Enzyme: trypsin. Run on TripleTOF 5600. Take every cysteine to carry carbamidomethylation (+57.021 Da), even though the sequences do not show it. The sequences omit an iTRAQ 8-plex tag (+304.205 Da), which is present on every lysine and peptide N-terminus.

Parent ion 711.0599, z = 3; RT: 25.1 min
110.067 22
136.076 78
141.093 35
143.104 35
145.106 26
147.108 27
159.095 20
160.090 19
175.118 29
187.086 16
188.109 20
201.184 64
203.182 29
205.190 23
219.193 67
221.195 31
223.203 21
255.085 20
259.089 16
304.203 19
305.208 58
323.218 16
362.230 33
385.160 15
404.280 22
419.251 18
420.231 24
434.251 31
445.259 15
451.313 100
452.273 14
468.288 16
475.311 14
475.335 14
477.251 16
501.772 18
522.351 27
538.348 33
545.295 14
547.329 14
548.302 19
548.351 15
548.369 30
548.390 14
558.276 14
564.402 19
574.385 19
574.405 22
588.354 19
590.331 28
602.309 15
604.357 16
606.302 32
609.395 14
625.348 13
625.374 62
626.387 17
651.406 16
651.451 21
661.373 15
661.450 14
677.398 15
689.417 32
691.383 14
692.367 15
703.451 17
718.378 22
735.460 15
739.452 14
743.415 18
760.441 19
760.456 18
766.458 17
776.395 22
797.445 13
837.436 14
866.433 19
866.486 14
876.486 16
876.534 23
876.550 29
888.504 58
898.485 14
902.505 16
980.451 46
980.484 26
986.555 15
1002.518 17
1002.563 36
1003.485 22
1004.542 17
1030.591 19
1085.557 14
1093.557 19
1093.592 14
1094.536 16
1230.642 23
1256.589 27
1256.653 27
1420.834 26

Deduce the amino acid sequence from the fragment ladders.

Precursor at m/z 711.0599 and 3+, hence neutral mass 2130.158 Da.

y series | from C-terminus | start H2O + H+ (19.018):
y1 451.313: +432.295 = K(+304.21)
y2 538.348: +87.035 = S
y3 625.374: +87.026 = S
MH+ minus the last y ion: 1505.79 = a gap (residues unknown)

Series: b; read from: N-terminus; start: a proton (1.007):
b1 362.230: +361.223 = G with the terminal +304.21
b2 475.311: +113.081 = L/I
b3 574.385: +99.074 = V
b4 689.417: +115.032 = D
b5 760.456: +71.039 = A
b6 888.504: +128.048 = Q
b7 1002.563: +114.059 = N

Joining the ladders at b 1002.563 and y 625.374: 504.24 = a gap (residues unknown)

Putting the steps together: GLVDAQN{504.24}SSK. This is not a full sequence. L is written for L/I.

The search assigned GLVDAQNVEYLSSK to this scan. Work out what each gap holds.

504.24 = VEYL (calculated 504.258)
The peptide's calculated mass is 2130.178 Da.

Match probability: 99%
Peak assignments:
451.313  y1
538.348  y2
625.374  y3
1030.591  y6
362.230  b1
475.311  b2
574.385  b3
689.417  b4
760.456  b5
888.504  b6
1002.563  b7
1230.642  b9
876.486  y13-H2O(2+)
136.076  immonium Y
305.208  whole tag